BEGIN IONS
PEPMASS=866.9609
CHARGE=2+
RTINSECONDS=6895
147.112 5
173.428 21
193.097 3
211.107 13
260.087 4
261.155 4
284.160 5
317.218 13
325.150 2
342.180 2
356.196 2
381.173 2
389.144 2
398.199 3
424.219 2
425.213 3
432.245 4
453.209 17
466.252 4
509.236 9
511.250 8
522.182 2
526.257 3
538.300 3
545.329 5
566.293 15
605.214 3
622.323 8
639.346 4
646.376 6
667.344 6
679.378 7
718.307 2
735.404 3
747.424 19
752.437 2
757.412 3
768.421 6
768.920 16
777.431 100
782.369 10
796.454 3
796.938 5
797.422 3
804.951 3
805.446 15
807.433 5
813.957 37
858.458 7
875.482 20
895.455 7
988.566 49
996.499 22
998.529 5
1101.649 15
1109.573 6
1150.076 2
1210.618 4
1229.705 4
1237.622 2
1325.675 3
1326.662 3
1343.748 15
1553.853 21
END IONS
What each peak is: y1 +K 147.112 | y3 +GL 317.218 | y4 +D 432.245 | y5 +L 545.329 | y6 +T 646.376 | y7 +T 747.424 | y8 +Q 875.482 | y9 +L 988.566 | y10 +I 1101.649 | y11 +Q 1229.705 | y12 +N 1343.748
Best hit: (ac)-M(ox)ISNQILQTTLDGLK (confidence 99%)
Chemical formula: C74H129N19O26S | Calculated mass: 1731.9077 Da | Precursor mass error: -0.3 ppm | Matched intensity: 26% | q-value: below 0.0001 | Order taken from the database: M1-S3, G13-L14

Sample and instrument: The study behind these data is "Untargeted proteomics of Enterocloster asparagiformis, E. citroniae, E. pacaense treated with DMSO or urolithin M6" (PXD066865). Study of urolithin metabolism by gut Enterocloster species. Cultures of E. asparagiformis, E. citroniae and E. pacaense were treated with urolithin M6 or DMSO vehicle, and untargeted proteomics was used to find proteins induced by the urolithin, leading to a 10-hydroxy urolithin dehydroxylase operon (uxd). Conditions of this sample: material: cell lysate; treatment: vehicle (DMSO); time: 4 h. Digestion of the proteins employed trypsin. The experiment used Orbitrap Fusion as its mass spectrometer.